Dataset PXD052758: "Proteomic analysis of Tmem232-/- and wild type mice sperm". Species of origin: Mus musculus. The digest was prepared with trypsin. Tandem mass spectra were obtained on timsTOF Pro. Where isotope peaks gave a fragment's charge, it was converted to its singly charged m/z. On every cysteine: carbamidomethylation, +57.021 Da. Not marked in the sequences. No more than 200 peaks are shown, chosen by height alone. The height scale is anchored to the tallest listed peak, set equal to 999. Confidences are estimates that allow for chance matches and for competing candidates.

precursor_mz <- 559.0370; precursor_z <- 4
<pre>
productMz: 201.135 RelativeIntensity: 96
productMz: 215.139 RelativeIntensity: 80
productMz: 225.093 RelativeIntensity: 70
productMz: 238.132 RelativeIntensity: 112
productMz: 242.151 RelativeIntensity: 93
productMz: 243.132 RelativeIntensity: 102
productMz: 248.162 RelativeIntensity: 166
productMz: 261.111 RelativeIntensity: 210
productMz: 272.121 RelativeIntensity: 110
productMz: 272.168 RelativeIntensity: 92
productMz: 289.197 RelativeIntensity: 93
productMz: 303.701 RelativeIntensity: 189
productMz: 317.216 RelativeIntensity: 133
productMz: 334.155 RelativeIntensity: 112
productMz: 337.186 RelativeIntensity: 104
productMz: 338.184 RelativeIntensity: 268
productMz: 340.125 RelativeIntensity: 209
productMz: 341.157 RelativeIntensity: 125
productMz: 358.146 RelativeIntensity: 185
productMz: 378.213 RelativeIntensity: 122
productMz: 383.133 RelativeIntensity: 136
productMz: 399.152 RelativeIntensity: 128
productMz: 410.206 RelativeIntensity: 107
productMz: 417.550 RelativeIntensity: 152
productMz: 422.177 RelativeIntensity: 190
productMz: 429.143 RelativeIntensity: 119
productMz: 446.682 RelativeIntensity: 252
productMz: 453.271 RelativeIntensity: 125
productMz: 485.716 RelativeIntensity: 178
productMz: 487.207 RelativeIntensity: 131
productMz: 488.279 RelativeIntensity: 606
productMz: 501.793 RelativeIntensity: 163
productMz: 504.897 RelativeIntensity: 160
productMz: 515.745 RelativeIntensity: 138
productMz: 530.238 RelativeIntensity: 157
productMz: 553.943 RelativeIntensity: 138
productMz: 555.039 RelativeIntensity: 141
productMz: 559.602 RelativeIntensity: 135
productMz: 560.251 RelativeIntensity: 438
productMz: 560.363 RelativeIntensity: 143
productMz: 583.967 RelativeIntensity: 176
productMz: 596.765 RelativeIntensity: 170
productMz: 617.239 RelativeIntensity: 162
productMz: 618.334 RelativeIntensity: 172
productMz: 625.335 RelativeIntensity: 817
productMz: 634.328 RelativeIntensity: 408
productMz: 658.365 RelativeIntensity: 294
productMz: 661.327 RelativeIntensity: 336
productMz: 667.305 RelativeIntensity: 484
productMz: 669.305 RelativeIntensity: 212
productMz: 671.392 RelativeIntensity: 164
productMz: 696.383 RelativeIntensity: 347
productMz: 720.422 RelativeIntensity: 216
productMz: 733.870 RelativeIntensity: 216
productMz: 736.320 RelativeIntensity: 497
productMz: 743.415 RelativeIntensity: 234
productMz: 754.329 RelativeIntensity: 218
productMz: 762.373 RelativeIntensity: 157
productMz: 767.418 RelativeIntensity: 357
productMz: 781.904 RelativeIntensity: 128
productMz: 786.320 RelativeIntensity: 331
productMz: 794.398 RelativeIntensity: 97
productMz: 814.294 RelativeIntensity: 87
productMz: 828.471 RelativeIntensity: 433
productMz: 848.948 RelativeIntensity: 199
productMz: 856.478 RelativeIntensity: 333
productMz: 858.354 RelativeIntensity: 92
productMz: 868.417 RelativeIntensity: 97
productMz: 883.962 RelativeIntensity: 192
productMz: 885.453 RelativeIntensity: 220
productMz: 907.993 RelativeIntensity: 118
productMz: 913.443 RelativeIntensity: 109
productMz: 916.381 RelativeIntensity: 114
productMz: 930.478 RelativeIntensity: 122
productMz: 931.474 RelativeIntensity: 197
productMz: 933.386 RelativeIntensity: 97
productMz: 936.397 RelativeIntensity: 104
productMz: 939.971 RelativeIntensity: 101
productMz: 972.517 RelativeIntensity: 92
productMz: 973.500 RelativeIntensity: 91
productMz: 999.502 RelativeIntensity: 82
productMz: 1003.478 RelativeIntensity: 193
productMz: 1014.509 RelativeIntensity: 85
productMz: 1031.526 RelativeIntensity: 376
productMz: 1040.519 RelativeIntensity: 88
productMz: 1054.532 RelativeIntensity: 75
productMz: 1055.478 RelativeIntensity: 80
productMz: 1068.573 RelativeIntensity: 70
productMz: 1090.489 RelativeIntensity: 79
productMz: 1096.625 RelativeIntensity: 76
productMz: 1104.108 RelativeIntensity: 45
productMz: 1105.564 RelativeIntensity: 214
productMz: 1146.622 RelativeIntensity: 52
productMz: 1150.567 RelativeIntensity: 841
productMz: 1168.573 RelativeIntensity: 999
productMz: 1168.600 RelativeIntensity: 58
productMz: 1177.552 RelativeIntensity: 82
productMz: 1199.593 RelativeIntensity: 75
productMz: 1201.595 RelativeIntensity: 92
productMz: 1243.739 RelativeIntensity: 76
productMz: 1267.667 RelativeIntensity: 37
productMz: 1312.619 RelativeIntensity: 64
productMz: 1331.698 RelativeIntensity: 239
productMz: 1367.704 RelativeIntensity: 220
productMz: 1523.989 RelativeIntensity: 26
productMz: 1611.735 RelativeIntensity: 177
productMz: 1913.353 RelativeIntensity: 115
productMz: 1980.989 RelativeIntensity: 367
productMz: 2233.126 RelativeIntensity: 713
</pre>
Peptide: SHLEAESIVVHTYAAHALER, 0.99
Monoisotopic mass: 2232.1287 Da; Precursor error: -4.4 ppm; Bonds covered: 12 of 19; Protein match: Exportin-2 (Cse1l, Q9ERK4); Location: 509-528; Taxon: Mus musculus; Observed mass: 2232.119 Da; Stretches of unproven order: S1-L3, A5-E6, I8-V9, A17-R20
What each peak is: b6(2+) at 334.155; b3 at 338.184; y4 at 488.279; y5 at 625.335; y11(2+) at 634.328; b6 at 667.305; y6 at 696.383; b13(2+) at 733.870; b7-H2O at 736.320; b7 at 754.329; y7 at 767.418; y16(2+) at 883.962; y8-NH3 at 913.443; y8 at 930.478; y17-NH3(2+) at 939.971; y9-NH3 at 1014.509; y9 at 1031.526; y10-H2O at 1150.567; y10 at 1168.573; y11 at 1267.667; p at 2233.126